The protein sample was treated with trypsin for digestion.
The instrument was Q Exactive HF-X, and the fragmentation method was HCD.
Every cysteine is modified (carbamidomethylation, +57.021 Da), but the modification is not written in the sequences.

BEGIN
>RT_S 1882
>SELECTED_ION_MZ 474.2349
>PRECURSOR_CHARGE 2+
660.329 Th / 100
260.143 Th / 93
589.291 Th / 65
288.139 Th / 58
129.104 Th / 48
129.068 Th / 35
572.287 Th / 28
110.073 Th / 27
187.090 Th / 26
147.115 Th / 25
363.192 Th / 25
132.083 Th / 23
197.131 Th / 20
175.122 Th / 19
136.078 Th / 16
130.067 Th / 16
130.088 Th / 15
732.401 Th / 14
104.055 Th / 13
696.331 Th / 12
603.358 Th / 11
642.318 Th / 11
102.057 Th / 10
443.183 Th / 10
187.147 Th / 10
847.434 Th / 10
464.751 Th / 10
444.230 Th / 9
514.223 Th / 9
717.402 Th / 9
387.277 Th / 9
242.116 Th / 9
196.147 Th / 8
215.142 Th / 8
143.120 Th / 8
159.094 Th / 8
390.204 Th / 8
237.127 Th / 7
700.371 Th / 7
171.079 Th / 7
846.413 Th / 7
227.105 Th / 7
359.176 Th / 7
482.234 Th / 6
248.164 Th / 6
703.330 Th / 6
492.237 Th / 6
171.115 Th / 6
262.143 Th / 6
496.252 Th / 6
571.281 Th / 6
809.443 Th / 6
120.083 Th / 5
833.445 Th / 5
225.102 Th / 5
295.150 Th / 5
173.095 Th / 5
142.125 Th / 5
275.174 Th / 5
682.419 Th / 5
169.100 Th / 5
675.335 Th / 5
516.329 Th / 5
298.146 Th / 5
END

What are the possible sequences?
TWAPETDK
Certainty: 99%

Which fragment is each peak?
y(6) at 660.33, a(2) at 260.14, y(5) at 589.29, b(2) at 288.14, y(1)-H2O at 129.10, y(1) at 147.12, y(3) at 363.19, y(1)-NH3 at 130.09, y(6)-H2O at 642.32, imm(E) at 102.06, int. PETD at 443.18, imm(W) at 159.09, y(7) at 846.41, int. PE at 227.11, b(3) at 359.18, y(4) at 492.24, y(2) at 262.14, y(5)-H2O at 571.28, y(5)²⁺ at 295.15, int. AP at 169.10, int. APE at 298.15

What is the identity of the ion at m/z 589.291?
Peak at m/z 589.291, assigned y(5): the last 5 residues (PETDK), charge 1+.

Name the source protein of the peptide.
Ribonucleoside-diphosphate reductase (CNY62_10775, A0A1D2L5W9, Brochothrix thermosphacta), residues 542 to 549 (other genes whose proteins hold it: 1).

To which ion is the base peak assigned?
The signal at m/z 660.329 is annotated y(6): the last 6 residues (APETDK), charge 1+.